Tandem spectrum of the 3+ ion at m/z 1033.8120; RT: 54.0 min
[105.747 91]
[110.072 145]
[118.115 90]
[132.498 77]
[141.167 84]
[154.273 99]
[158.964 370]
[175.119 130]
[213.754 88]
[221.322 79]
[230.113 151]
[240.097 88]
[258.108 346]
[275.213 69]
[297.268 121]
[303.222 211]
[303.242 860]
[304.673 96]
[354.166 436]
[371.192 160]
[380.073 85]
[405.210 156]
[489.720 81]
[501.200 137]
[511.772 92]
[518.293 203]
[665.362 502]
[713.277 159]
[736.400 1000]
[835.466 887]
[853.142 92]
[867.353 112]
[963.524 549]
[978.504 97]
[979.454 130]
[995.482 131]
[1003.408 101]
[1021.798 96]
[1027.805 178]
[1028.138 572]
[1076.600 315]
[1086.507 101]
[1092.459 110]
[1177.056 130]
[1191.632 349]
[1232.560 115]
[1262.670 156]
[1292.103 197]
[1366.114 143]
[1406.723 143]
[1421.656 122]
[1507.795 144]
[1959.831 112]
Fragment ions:
175.119  y1 +R
405.210  y3 +TE
518.293  y4 +L
665.362  y5 +F
736.400  y6 +A
835.466  y7 +V
963.524  y8 +Q
1076.600  y9 +L
1191.632  y10 +D
1262.670  y11 +A
1406.723  y13 +GS
995.482  y18++
1421.656  y25++
258.108  b2 +QE
371.192  b3 +L
1086.507  y20-NH3++
1232.560  y22-NH3++
240.097  b2-H2O
354.166  b3-NH3
501.200  b4-NH3
1092.459  b9-H2O
867.353  b15-NH3++
1003.408  b18-H2O++
230.113  a2
1027.805  precursor-H2O+++
1028.138  precursor-NH3+++
110.072  Imm-H
Hits:
1. QELM[Oxidation]TEYQAHETDTGSADLQVAFLTER: very strong
Formula: C131H203N35O50S
Calculated monoisotopic mass: 3098.4139 Da
Matched intensity: 66%
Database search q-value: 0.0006
Protein match: Small ribosomal subunit protein uS15 (rpsO, P72866)
Protein positions: 9-35
Taxon: Synechocystis sp.
Observed mass: 3098.414 Da
Order not fixed by the main ion series: Q1-E2, M4-A9, H10-T14, G15-S16, T25-E26

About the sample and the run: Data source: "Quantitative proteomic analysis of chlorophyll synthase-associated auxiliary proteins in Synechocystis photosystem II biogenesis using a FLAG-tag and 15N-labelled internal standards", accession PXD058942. Sample species: Synechocystis sp. PCC 6803. Recorded for this sample: strain: FLAG-ChlG/ΔchlG/ΔhliC; genotype: FLAG-tagged ChlG, chlG deletion, hliC knockout; material: thylakoid membranes; treatment: high light (300 µmol photons m-2 s-1); time: 2 h high light; medium: BG11; extract: anti-FLAG pulldown of FLAG-ChlG complexes. Peptides were produced with trypsin as the protease. Spectra were acquired on Q Exactive HF.